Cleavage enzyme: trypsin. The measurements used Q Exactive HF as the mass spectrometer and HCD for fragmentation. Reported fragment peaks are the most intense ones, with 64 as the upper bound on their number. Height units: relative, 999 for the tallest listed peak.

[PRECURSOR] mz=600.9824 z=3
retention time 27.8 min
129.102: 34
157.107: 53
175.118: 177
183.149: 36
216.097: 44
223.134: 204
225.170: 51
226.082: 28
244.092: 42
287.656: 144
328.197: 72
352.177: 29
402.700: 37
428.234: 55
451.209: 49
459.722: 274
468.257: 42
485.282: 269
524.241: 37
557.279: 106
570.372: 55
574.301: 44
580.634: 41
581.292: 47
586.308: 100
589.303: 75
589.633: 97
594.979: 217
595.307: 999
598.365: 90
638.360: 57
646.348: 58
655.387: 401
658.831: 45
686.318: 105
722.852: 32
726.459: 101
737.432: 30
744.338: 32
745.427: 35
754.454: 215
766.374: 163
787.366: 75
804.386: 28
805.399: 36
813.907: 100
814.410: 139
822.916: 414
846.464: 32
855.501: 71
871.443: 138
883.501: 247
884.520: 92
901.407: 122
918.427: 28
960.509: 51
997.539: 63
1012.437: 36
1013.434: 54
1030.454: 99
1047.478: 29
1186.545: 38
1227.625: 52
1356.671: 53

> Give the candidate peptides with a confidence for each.
RLSQIGVENTEENRR
Match probability: 99%

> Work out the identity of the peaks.
y1-H2O (157.107) | y1 (175.118) | internal-SQ (216.097) | y3²⁺ (223.134) | internal-EN-H2O (226.082) | internal-EN (244.092) | y4²⁺ (287.656) | b6²⁺ (328.197) | y5²⁺ (352.177) | y6²⁺ (402.700) | y3-NH3 (428.234) | y7-NH3²⁺ (451.209) | y7²⁺ (459.722) | b4-NH3 (468.257) | b4 (485.282) | y8²⁺ (524.241) | y4-NH3 (557.279) | a5 (570.372) | y4 (574.301) | precursor-H2O³⁺ (594.979) | precursor-NH3³⁺ (595.307) | b5 (598.365) | b6-NH3 (638.360) | b6 (655.387) | y11²⁺ (658.831) | y5-NH3 (686.318) | y12²⁺ (722.852) | a7 (726.459) | b7-NH3 (737.432) | b7 (754.454) | y13²⁺ (766.374) | y6-NH3 (787.366) | y6 (804.386) | b14-NH3²⁺ (805.399) | b14²⁺ (813.907) | y14-NH3²⁺ (814.410) | y14²⁺ (822.916) | a8 (855.501) | b8 (883.501) | y7-NH3 (901.407) | b9 (997.539) | y8-NH3 (1030.454) | y8 (1047.478) | y10-NH3 (1186.545) | b11 (1227.625) | b12 (1356.671)

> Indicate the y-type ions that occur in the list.
y1, y3, y4, y5, y6, y7, y8, y11, y12, y13 and y14.

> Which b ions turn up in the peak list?
b4, b5, b6, b7, b8, b9, b11, b12 and b14.

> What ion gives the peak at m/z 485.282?
The peak at m/z 485.282 comes from b4, that is, the first 4 residues (RLSQ), charge 1+.